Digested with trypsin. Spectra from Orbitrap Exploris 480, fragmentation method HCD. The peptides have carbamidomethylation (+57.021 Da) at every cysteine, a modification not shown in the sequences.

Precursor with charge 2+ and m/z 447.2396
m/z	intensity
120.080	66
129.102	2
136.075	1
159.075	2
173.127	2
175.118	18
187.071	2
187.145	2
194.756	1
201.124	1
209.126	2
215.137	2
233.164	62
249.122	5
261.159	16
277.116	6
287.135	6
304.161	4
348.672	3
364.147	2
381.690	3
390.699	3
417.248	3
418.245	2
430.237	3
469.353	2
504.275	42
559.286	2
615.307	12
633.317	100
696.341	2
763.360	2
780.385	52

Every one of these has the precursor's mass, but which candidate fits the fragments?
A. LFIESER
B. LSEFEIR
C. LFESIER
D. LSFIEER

Answer: C
The counts of b and y ions that match are 6 for A, 5 for B, 8 for C and 5 for D.

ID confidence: firm
Peak annotations: 120.080 = F immonium, 173.127 = SI-CO internal, 175.118 = y_1, 201.124 = SI internal, 233.164 = a_2, 249.122 = FE-CO internal, 261.159 = b_2, 277.116 = FE internal, 287.135 = y_2-NH3, 304.161 = y_2, 364.147 = FES internal, 381.690 = y_6-H2O++, 390.699 = y_6++, 417.248 = y_3, 504.275 = y_4, 615.307 = y_5-H2O, 633.317 = y_5, 763.360 = y_6-NH3, 780.385 = y_6